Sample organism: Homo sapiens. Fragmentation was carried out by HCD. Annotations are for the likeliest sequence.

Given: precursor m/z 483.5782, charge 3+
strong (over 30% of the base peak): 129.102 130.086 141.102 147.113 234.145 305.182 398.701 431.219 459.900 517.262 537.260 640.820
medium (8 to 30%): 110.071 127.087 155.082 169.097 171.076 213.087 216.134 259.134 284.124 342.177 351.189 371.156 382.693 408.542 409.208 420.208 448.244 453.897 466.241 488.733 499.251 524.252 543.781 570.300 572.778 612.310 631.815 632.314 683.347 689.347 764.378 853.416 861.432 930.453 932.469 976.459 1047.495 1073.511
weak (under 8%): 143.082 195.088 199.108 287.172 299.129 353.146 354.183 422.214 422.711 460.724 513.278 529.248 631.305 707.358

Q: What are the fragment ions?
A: 147.113 (y1 +K) | 234.145 (y2 +S) | 305.182 (y3 +A) | 420.208 (y4 +N[+0.9840]) | 517.262 (y5 +P) | 259.134 (y5(2+)) | 631.305 (y6 +N) | 930.453 (y9 +PTT) | 543.781 (y10(2+) +R) | 612.310 (y11(2+) +H) | 408.542 (y11(3+)) | 640.820 (y12(2+) +G) | 689.347 (y13(2+) +P) | 459.900 (y13(3+)) | 169.097 (b2 +AP) | 932.469 (b9) | 572.778 (b11(2+) +PN[+0.9840]) | 129.102 (y1-H2O) | 130.086 (y1-NH3) | 216.134 (y2-H2O) | 287.172 (y3-H2O) | 499.251 (y5-H2O) | 631.815 (y12-H2O(2+)) | 632.314 (y12-NH3(2+)) | 141.102 (a2) | 127.087 (internal PG-CO) | 155.082 (internal PG) | 195.088 (internal GH) | 199.108 (internal PT) | 213.087 (internal PN[+0.9840]) | 284.124 (internal PN[+0.9840]A) | 351.189 (internal GHR) | 371.156 (internal PN[+0.9840]AS) | 448.244 (internal PGHR) | 110.071 (imm(H))

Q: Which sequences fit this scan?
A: APGHRPTTNPN[+0.9840]ASK
Confidence: 0.99